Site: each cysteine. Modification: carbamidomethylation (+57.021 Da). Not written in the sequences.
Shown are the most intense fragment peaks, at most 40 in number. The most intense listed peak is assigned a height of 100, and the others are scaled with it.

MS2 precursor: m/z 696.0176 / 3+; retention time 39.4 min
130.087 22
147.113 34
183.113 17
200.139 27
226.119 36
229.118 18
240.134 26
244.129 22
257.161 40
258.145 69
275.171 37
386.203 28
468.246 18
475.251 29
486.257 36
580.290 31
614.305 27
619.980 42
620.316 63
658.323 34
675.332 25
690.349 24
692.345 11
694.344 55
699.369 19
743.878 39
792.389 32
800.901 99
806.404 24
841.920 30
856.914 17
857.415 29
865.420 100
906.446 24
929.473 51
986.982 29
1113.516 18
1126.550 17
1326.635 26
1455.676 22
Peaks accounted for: {"147.113": "y1 +K", "275.171": "y2 +Q", "475.251": "y4 +AE", "675.332": "y6 +AE", "580.290": "y10++", "694.344": "y12++ +LD", "743.878": "y13++ +V", "800.901": "y14++ +N", "865.420": "y15++ +E", "929.473": "y16++ +K", "619.980": "y16+++", "986.982": "y17++ +D", "658.323": "y17+++", "229.118": "b2 +LD", "486.257": "b4 +KE", "699.369": "b6 +NV", "806.404": "b14++", "841.920": "b15++ +A", "906.446": "b16++ +E", "130.087": "y1-NH3", "257.161": "y2-H2O", "258.145": "y2-NH3", "386.203": "y3-H2O", "792.389": "y14-NH3++", "856.914": "y15-NH3++", "468.246": "b4-H2O", "690.349": "precursor-NH3+++", "244.129": "DK internal", "620.316": "y16+++ 13C", "857.415": "y15-NH3++ 13C"}
Matches:
  LDKENVLDRAEQAEAEQK, 0.99
Calculated monoisotopic mass: 2085.0338 Da
Bonds covered: 12 of 17
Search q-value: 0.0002
Source protein: Tropomyosin alpha-3 chain (Tpm3, P21107)
Species: Mus musculus
Stretches of unproven order: L7-D8, R9-Q12, A13-E14

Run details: Derived from Mus musculus. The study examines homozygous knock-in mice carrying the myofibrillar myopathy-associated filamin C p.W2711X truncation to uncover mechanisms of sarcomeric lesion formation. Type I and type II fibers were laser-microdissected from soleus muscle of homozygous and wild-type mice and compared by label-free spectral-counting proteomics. Sample details: material: soleus muscle fiber sarcoplasm, laser-microdissected; extract: tryptic digest. Digestion of the proteins employed trypsin. The spectra were recorded on Q Exactive.